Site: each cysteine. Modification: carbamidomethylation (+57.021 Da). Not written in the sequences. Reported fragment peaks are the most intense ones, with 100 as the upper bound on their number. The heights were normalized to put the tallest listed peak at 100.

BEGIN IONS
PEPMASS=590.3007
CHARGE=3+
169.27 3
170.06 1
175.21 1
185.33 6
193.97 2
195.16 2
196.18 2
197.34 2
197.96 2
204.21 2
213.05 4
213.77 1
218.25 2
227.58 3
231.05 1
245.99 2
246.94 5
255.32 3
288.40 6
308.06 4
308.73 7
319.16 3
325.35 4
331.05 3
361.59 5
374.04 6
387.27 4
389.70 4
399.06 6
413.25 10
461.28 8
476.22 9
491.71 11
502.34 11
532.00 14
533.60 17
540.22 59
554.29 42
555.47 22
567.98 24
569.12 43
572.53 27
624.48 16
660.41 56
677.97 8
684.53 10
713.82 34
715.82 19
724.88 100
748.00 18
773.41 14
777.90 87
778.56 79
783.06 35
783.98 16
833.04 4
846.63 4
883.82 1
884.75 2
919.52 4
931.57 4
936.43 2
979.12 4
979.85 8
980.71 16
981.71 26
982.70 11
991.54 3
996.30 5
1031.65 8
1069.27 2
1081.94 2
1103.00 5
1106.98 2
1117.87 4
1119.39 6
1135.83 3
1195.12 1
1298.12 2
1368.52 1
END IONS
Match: VFDKDGNGYISAAE[Methyl]LR
Probability correct: 0.40
Close rivals: none of these (prob. 0.60)
Precursor neutral mass: 1767.880 Da
Annotated peaks: y1 at 175.21 | y2 at 288.40 | y7^2 at 387.27 | y3-H2O at 413.25 | y4 at 502.34 | y10^2 at 554.29 | y6 at 660.41 | y7 at 773.41 | y8-NH3 at 919.52 | y8 at 936.43 | b9 at 996.30

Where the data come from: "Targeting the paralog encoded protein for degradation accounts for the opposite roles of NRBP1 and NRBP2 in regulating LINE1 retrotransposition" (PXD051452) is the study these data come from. Species of origin: Homo sapiens. Recorded for this sample: strain: MCF-7; material: cells; extract: immunoprecipitate, in-gel trypsin digest. Cleaved with trypsin. Fragment m/z values are accurate only to about 0.5.